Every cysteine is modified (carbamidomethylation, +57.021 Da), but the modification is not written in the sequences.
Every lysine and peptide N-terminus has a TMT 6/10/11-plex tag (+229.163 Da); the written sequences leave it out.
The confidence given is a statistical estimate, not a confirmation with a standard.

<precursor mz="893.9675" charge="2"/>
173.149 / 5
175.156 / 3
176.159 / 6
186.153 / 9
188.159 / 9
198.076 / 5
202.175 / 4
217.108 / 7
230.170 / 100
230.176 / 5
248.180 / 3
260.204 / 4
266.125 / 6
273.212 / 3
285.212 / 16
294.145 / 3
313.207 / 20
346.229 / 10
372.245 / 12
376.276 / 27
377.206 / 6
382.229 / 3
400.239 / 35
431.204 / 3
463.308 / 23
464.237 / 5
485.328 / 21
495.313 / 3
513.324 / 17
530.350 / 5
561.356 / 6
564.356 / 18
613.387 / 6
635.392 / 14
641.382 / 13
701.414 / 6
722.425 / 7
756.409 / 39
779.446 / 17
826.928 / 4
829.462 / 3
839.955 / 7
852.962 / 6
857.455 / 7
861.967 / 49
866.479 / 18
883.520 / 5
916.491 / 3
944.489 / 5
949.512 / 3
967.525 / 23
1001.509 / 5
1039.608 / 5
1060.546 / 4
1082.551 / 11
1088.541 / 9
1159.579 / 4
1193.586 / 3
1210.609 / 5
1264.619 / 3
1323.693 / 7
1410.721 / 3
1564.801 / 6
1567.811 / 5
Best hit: M[Oxidation]SLQDTSGSATSK
Confidence in the match: 0.99
Runners-up: none close
Precursor mass error: +1.1 ppm; Cleavages seen: 12 of 12; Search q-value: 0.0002; From protein: Microtubule-associated protein 2 (Map2, P15146); Protein positions: 352-364; Precursor neutral mass: 1785.920 Da; Order not shown by the fragments: none
Fragment ions: 230.17 = whole tag, 376.28 = y1, 377.21 = b1, 400.24 = b2-CH4SO, 463.31 = y2, 464.24 = b2, 513.32 = b3-CH4SO, 564.36 = y3, 635.39 = y4, 641.38 = b4-CH4SO, 722.43 = y5, 756.41 = b5-CH4SO, 779.45 = y6, 857.46 = b6-CH4SO, 861.97 = precursor-CH4SO^2, 866.48 = y7, 944.49 = b7-CH4SO, 949.51 = y8-H2O, 967.53 = y8, 1001.51 = b8-CH4SO, 1082.55 = y9, 1088.54 = b9-CH4SO, 1159.58 = b10-CH4SO, 1193.59 = y10-NH3, 1210.61 = y10, 1323.69 = y11, 1410.72 = y12

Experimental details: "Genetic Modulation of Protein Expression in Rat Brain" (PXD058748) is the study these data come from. The specimen is from Rattus norvegicus. Sample details: material: whole brain. Peptides were generated by digestion with trypsin. Fragmentation was carried out by HCD, with Orbitrap Fusion as the instrument.